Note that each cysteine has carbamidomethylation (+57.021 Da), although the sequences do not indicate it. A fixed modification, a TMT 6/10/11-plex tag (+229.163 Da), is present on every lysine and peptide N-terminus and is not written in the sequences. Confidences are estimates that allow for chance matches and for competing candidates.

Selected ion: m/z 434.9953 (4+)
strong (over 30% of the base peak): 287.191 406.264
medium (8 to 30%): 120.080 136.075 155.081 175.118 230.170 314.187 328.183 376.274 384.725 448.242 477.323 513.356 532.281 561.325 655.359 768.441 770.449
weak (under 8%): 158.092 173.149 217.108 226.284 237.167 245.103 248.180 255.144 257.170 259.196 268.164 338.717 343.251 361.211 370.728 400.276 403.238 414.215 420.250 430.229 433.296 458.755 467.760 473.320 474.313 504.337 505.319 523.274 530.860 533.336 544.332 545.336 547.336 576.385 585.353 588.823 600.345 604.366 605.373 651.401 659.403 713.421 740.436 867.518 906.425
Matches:
1. MSLIEEEGSKR [99%]
Theoretical neutral mass: 1735.9544 Da
Precursor error: -1.3 ppm
Explained intensity: 22%
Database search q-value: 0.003
Protein's organism: Homo sapiens
Neutral mass: 1735.952 Da
Peaks accounted for:
mz,ion
175.118,y1
338.717,y4++
403.238,y5++
467.760,y6++
532.281,y7++
588.823,y8++
361.211,b1
448.242,b2
561.325,b3
158.092,y1-NH3
659.403,y4-NH3
458.755,y6-H2O++
523.274,y7-H2O++
430.229,b2-H2O
420.250,a2
230.170,cleaved tag

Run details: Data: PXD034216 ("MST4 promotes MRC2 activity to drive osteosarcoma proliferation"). The sample was prepared from Homo sapiens. Cleavage enzyme: trypsin. MS2 spectra: HCD, acquired on Orbitrap Fusion.